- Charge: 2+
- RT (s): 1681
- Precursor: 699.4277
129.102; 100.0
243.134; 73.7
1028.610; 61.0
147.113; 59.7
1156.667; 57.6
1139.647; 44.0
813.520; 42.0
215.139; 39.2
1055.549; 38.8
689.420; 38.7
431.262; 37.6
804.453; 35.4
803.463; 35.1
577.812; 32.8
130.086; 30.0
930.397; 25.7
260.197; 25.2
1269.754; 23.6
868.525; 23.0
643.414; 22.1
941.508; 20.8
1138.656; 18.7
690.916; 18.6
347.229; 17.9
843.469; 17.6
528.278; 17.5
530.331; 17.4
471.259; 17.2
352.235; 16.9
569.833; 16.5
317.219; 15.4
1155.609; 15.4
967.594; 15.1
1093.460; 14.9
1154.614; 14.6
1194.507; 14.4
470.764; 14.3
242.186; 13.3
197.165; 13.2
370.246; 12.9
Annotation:
129.102	y1-H2O
130.086	y1-NH3
147.113	y1
242.186	b2
260.197	y2
317.219	y3
352.235	b3-H2O
370.246	b3
431.262	y4
530.331	y5
569.833	b11²⁺
643.414	y6
690.916	prec-NH3²⁺
813.520	y8
868.525	b8
967.594	b9
1028.610	y10
1138.656	b11
1139.647	y11-NH3
1156.667	y11
1269.754	y12
Match: KIQSQGLLVNGLK (99%)
Elemental formula: C62H112N18O18
Calculated monoisotopic mass: 1396.8402 Da
Mass error: +0.5 ppm
Cleavages seen: 10 of 12
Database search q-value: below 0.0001

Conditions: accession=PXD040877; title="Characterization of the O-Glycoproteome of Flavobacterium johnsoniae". Origin (species): Flavobacterium johnsoniae UW101. The sample: strain: UW101; extract: SDS-PAGE gel bands, trypsin digest. Peptides were generated by digestion with trypsin. Which instrument? Orbitrap Fusion Lumos.